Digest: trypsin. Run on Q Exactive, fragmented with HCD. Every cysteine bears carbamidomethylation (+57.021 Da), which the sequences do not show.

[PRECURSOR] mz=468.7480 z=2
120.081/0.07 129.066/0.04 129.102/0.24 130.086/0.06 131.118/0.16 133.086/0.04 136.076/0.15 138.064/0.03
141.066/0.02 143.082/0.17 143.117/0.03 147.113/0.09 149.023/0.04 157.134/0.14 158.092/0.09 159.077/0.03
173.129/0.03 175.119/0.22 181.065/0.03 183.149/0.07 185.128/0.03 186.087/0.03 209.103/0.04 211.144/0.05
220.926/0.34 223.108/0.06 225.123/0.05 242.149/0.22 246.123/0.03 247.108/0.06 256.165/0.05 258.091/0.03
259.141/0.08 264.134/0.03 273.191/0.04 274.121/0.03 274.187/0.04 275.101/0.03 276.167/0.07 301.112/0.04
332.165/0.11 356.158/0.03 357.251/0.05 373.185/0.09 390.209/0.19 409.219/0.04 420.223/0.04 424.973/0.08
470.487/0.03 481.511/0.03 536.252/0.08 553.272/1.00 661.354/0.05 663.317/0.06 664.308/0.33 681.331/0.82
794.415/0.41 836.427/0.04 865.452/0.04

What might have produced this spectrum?
AALQYNTR - 99%

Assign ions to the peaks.
136.076 (immonium Y); 143.082 (b2); 157.134 (int(AL-CO)); 158.092 (y1-NH3); 175.119 (y1); 185.128 (int(AL)); 242.149 (int(LQ)); 256.165 (b3); 259.141 (y2-NH3); 276.167 (y2); 332.165 (y5-H2O++); 373.185 (y3-NH3); 390.209 (y3); 536.252 (y4-NH3); 553.272 (y4); 663.317 (y5-H2O); 664.308 (y5-NH3); 681.331 (y5); 794.415 (y6); 865.452 (y7)

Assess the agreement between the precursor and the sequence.
Expected m/z 468.7485; deviation -1.1 ppm.

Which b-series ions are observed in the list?
b2 and b3.

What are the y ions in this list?
y1, y2, y3, y4, y5, y6 and y7.